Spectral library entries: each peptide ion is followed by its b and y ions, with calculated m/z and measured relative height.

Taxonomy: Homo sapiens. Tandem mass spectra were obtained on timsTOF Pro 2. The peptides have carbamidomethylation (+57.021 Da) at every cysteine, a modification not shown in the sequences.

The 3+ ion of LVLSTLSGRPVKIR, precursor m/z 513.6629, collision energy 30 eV
1126.705 | 480 y10
825.542 | 143 y7
771.461 | 272 b8
713.449 | 143 y13²⁺
663.914 | 818 y12²⁺
627.408 | 130 b6
626.393 | 169 b12²⁺
612.419 | 545 y5
607.372 | 999 y11²⁺
563.856 | 311 y10²⁺
515.366 | 324 y4
514.324 | 389 b5
513.333 | 700 y9²⁺
456.791 | 285 y8²⁺
416.298 | 441 y3
413.276 | 519 b4
413.275 | 973 y7²⁺
213.160 | 480 b2

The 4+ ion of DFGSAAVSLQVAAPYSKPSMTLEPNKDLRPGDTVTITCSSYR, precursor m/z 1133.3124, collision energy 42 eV
1146.579 | 403 b12
863.433 | 194 y15²⁺
735.331 | 164 b8
648.299 | 149 b7
549.230 | 999 b6
478.193 | 343 b5
320.124 | 343 b3

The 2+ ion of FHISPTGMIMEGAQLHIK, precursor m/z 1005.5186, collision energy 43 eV
1612.819 | 340 y15
1525.786 | 100 y14
1500.697 | 100 b14
1428.734 | 519 y13
1327.686 | 230 y12
1270.665 | 250 y11
1026.540 | 120 y9
871.413 | 220 b8
766.457 | 230 y7
740.373 | 370 b7
683.351 | 470 b6
638.398 | 400 y5
510.340 | 440 y4
485.251 | 490 b4
398.219 | 699 b3
397.256 | 999 y3
285.135 | 709 b2

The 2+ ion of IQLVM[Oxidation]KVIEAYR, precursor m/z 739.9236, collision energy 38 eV
1237.697 | 474 y10
1124.613 | 448 y9
1025.545 | 388 y8
878.509 | 86 y7
750.414 | 319 y6
538.262 | 207 y4
454.302 | 95 b4
355.234 | 388 b3
242.150 | 999 b2

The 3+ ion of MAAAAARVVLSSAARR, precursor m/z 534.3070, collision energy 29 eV
1199.656 | 655 b13
664.399 | 999 y13²⁺
647.358 | 835 y6
600.332 | 410 b13²⁺
345.159 | 180 b4
274.122 | 704 b3

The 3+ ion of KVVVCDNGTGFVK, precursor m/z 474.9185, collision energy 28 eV
973.477 | 520 b9
837.410 | 760 y8
722.383 | 676 y7
701.365 | 999 b6
608.340 | 155 y6
586.338 | 872 b5
551.319 | 155 y5
450.271 | 563 y4
426.307 | 605 b4
393.250 | 506 y3
327.239 | 943 b3
246.181 | 295 y2
228.171 | 647 b2

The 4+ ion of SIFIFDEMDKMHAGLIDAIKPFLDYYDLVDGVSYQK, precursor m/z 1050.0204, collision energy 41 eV
1595.269 | 234 b27²⁺
1374.692 | 117 b24²⁺
1352.199 | 223 y24²⁺
1286.626 | 106 y11
1175.086 | 457 y20²⁺
1138.576 | 967 b20²⁺
1123.563 | 106 y10
1098.481 | 106 b9
1082.054 | 128 y18²⁺
1074.529 | 106 b19²⁺
1008.536 | 106 y9
982.468 | 510 b17²⁺
924.955 | 446 b16²⁺
895.452 | 319 y8
868.413 | 574 b15²⁺
796.384 | 330 y7
783.360 | 361 b13²⁺
725.348 | 255 y12²⁺
681.357 | 393 y6
643.817 | 213 y11²⁺
525.267 | 330 y4
461.276 | 999 b4
448.230 | 223 y8²⁺
348.192 | 478 b3
275.171 | 106 y2

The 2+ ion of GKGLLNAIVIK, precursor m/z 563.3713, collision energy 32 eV
940.619 | 927 y9
883.598 | 348 y8
866.546 | 145 b9
770.513 | 753 y7
767.477 | 333 b8
657.429 | 999 y6
654.393 | 666 b7
583.356 | 174 b6
543.386 | 391 y5
472.349 | 304 y4
469.313 | 376 b5
359.265 | 637 y3
356.229 | 970 b4
260.197 | 362 y2
243.145 | 290 b3

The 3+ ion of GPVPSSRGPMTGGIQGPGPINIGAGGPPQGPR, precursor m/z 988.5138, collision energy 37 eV
1422.716 | 169 b15
1294.657 | 799 b14
1142.087 | 891 y25²⁺
1065.050 | 615 y23²⁺
1036.041 | 738 b22²⁺
966.483 | 522 b10
922.478 | 446 b20²⁺
920.495 | 999 y20²⁺
893.459 | 384 y10
836.437 | 154 y9
835.442 | 661 b9
771.413 | 169 y17²⁺
742.902 | 615 y16²⁺
740.372 | 461 b16²⁺
708.379 | 323 y7
651.357 | 169 y6

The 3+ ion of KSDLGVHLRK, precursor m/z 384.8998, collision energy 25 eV
709.447 | 666 y6
652.425 | 979 y5
553.357 | 999 y4
512.799 | 979 y9²⁺
503.793 | 490 b9²⁺
501.267 | 431 b5
416.298 | 450 y3
411.769 | 803 y7²⁺
355.227 | 940 y6²⁺
277.182 | 979 y4²⁺

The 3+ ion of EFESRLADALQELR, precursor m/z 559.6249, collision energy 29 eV
1019.479 | 547 b9
948.442 | 262 b8
915.489 | 606 y8
774.412 | 380 y13²⁺
729.425 | 143 y6
700.878 | 892 y12²⁺
658.388 | 880 y5
636.357 | 690 y11²⁺
545.304 | 844 y4
417.246 | 999 y3
329.698 | 143 y5²⁺
288.203 | 369 y2

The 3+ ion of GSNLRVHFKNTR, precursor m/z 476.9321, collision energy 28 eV
911.485 | 46 b8
901.500 | 196 y7
802.432 | 82 y6
764.416 | 153 b7
665.373 | 471 y5
642.868 | 392 y10²⁺
627.357 | 232 b6
585.846 | 492 y9²⁺
577.315 | 161 b10²⁺
529.304 | 271 y8²⁺
528.289 | 421 b5
520.293 | 96 b9²⁺
518.305 | 999 y4
456.246 | 243 b8²⁺
451.254 | 285 y7²⁺
401.720 | 182 y6²⁺
390.210 | 585 y3
382.712 | 289 b7²⁺
372.188 | 314 b4
333.190 | 271 y5²⁺
314.182 | 89 b6²⁺
276.167 | 136 y2

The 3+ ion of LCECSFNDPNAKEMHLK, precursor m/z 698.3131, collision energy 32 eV
1182.594 | 178 y10
1067.567 | 999 y9
1026.366 | 520 b8
990.424 | 356 y16²⁺
910.409 | 520 y15²⁺
856.471 | 534 y7
845.887 | 150 y14²⁺
785.434 | 356 y6
765.872 | 958 y13²⁺
722.356 | 438 y12²⁺
648.822 | 725 y11²⁺
591.800 | 862 y10²⁺
534.287 | 356 y9²⁺
528.296 | 301 y4
403.165 | 329 b3
274.122 | 383 b2